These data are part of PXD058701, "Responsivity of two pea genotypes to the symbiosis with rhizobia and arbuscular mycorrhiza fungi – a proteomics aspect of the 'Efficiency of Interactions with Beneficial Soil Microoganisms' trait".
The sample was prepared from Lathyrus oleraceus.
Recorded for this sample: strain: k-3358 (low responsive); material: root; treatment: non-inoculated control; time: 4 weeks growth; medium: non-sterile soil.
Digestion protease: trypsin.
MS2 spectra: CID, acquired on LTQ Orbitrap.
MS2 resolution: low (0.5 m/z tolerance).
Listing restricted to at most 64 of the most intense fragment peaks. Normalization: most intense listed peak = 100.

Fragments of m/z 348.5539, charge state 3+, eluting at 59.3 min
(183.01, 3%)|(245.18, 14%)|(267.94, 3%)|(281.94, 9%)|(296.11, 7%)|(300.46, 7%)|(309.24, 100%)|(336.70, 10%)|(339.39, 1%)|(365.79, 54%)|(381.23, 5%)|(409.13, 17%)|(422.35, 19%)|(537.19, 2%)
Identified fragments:
m/z 183.01: b2-H2O
m/z 245.18: y4++
m/z 281.94: y7+++
m/z 296.11: b3-H2O
m/z 309.24: y5++
m/z 365.79: y6++
m/z 409.13: b4-H2O
m/z 422.35: y7++
m/z 537.19: b5-H2O
Proposed sequence: EALLQTIKK
How sure: very strong
Elemental formula: C47H86N12O14; Calculated mass: 1042.6386 Da; Matched intensity: 90%; Bonds covered: 4 of 8; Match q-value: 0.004; Observed mass: 1042.640 Da